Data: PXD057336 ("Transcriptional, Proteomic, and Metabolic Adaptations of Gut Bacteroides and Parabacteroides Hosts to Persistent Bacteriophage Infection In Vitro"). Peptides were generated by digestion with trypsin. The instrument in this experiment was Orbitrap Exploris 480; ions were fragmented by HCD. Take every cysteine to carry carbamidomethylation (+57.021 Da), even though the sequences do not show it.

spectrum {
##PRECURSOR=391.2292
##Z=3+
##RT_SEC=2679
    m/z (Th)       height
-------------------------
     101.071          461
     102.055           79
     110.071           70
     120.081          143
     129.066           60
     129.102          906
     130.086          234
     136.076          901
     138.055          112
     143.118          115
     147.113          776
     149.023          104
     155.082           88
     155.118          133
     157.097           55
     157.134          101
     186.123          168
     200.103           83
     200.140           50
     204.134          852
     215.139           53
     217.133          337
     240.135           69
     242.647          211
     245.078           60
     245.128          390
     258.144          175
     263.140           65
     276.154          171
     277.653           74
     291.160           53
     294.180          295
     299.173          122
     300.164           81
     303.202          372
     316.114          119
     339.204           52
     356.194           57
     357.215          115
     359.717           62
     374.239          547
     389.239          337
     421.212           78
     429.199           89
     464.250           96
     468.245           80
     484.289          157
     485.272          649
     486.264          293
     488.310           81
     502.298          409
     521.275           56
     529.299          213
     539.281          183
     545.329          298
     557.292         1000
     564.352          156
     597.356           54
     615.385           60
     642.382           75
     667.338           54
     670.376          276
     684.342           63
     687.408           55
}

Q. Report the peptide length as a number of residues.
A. 11 residues.

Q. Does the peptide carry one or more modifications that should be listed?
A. No, none.

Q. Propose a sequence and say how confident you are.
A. KLDEAIQAVGK (0.99)

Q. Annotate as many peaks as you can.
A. y1 (147.113) | y2 (204.134) | y3 (303.202) | y4 (374.239) | y5 (502.298) | y6 (615.385) | b3 (357.215) | b5 (557.292) | b6 (670.376) | y1-H2O (129.102) | y1-NH3 (130.086) | y2-H2O (186.123) | y5-NH3 (485.272) | b3-H2O (339.204) | b4-H2O (468.245) | b5-H2O (539.281) | a5 (529.299) | a6 (642.382) | int VG (157.097) | int QA (200.103) | int DE (245.078) | int QAV (299.173) | int DEA (316.114) | int QAVG (356.194) | int LDEA (429.199) | Q immonium (101.071) | E immonium (102.055)
Likely co-fragmented peptide: AKYTYGVLEK, 3+, precursor 391.22. Ions: b2 (200.140) | y2 (276.154) | y3 (389.239) | b4 (464.250) | y4 (488.310) | y5 (545.329)